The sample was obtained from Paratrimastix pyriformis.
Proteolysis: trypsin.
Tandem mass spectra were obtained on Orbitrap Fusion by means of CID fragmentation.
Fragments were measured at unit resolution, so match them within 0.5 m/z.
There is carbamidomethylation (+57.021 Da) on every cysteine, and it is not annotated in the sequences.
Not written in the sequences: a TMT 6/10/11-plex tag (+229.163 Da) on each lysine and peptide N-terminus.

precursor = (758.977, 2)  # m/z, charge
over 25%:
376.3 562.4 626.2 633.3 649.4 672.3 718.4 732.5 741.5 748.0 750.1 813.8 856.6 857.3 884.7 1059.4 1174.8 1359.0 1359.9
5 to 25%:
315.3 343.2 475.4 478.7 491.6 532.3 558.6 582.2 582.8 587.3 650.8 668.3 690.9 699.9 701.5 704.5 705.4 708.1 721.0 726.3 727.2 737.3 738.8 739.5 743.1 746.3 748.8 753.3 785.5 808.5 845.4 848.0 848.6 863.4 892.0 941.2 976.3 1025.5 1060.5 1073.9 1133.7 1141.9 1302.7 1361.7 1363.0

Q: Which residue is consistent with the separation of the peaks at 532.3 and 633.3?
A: The distance between the peaks is 101.0, which fits the residue mass of threonine (T), 101.0.

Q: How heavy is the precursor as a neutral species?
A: Mass (neutral) 1515.939 Da, computed as (m/z − 1.00728) × 2.

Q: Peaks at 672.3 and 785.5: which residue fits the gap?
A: The interval measures 113.2 and matches leucine or isoleucine (L/I), residue mass 113.1.

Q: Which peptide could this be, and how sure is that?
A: LSQNLVTGVK 99%

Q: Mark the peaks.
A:
750.1: p-H2O++
376.3: y1+
732.5: y5+
672.3: b4+
884.7: b6+
1174.8: y9+
633.3: y4+
785.5: b5+
1141.9: b9+
343.2: b1+
315.3: a1+
532.3: y3+
558.6: b3+
475.4: y2+
845.4: y6+

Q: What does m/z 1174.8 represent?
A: For m/z 1174.8, the assignment is y9+: the last 9 residues (SQNLVTGVK), charge 1+.